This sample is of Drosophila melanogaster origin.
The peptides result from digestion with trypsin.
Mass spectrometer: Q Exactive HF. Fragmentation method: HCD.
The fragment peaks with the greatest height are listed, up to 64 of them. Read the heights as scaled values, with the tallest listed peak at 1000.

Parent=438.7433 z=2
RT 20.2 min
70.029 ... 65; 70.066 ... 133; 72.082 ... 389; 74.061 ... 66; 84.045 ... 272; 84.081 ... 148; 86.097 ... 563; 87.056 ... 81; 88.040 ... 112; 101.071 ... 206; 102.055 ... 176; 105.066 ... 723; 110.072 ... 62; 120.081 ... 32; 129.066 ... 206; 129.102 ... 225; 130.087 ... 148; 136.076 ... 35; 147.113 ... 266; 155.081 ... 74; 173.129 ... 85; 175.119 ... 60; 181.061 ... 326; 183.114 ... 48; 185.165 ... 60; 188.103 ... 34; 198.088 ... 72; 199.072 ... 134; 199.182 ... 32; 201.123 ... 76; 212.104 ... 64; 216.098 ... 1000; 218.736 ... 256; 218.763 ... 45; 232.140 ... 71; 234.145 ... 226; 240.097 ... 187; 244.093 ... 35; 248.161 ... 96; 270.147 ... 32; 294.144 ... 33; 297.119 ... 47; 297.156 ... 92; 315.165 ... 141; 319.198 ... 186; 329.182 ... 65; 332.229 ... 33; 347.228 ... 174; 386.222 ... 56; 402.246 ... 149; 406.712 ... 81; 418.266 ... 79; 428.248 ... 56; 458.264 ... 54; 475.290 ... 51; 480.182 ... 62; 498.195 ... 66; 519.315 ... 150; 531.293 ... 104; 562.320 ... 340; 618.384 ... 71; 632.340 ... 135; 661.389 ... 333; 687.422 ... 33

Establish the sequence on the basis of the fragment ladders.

Taking the precursor at m/z 438.7433 with its charge of 2+, we get a neutral mass of 875.472 Da.

The y ladder begins at 19.018 (water plus a proton) and is read from the C-terminus:
y1 147.113: +128.095 = K
y2 234.145: +87.032 = S
y3 347.228: +113.083 = L/I
y4 475.290: +128.062 = Q
y5 562.320: +87.030 = S
y6 661.389: +99.069 = V
Last y -> MH+ (whole peptide): 215.09 = a gap that could be N + T, or Q + S

The b series is read from the N-terminus and starts from a proton (1.007):
b2 216.098: +215.091 = a gap that could be N + T, or Q + S
b3 315.165: +99.067 = V

Reading, N- to C-terminus: [215.091]VSQLSK (unresolved stretches are given as masses). Read L as L or I.

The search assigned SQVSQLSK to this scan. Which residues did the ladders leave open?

SQ weighs 215.091, for the gap of 215.091.
Total: 875.471 Da calculated, 875.472 Da from the precursor.

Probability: 0.99
Fragment ions:
72.082,imm(V)
84.045,imm(Q-NH3)
84.081,imm(K-NH3)
86.097,imm(L/I)
101.071,imm(Q)
129.102,y1-H2O
130.087,y1-NH3
147.113,y1
173.129,int. LS-CO
183.114,int. LS-H2O
188.103,a2
198.088,b2-H2O
199.072,b2-NH3
201.123,int. LS
216.098,b2
234.145,y2
297.156,b3-H2O
315.165,b3
329.182,int. SQL
347.228,y3
386.222,y7-H2O^2+
428.248,int. VSQL
458.264,y4-NH3
475.290,y4
562.320,y5
661.389,y6